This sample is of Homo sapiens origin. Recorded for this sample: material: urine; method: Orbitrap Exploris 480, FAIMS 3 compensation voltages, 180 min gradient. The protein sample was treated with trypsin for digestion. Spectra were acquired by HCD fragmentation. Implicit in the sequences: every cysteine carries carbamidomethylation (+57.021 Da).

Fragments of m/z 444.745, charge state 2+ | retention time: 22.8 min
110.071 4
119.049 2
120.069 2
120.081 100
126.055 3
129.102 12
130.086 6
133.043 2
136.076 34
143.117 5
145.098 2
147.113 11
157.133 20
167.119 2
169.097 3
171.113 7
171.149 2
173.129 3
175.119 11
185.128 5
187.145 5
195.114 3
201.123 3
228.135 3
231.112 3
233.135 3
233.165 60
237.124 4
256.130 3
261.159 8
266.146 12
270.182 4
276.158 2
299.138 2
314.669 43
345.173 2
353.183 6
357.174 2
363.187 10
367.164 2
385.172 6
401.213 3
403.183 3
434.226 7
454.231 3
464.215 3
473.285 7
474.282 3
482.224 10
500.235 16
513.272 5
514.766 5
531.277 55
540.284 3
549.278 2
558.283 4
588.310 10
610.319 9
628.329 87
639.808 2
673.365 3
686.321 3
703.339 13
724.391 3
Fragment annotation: 147.113 = y1, 276.158 = y2, 363.187 = y3, 434.226 = y4, 531.277 = y5, 266.146 = y5^2+, 628.329 = y6, 314.669 = y6^2+, 261.159 = b2, 129.102 = y1-18, 130.086 = y1-17, 345.173 = y3-18, 513.272 = y5-18, 610.319 = y6-18, 724.391 = y7-17, 233.165 = a2, 167.119 = int(PP-28), 169.097 = int(PA), 195.114 = int(PP), 256.130 = int(PAS), 353.183 = int(PPAS), 385.172 = int(PASE), 482.224 = int(PPASE), 120.081 = imm(F)
First choice: FLPPASEK (99%)
Elemental formula: C42H65N9O12
Bond coverage: 6 of 7
Observed mass: 887.475 Da
Peptide ends: one end was not made by the enzyme
Order not shown by the fragments: F1-L2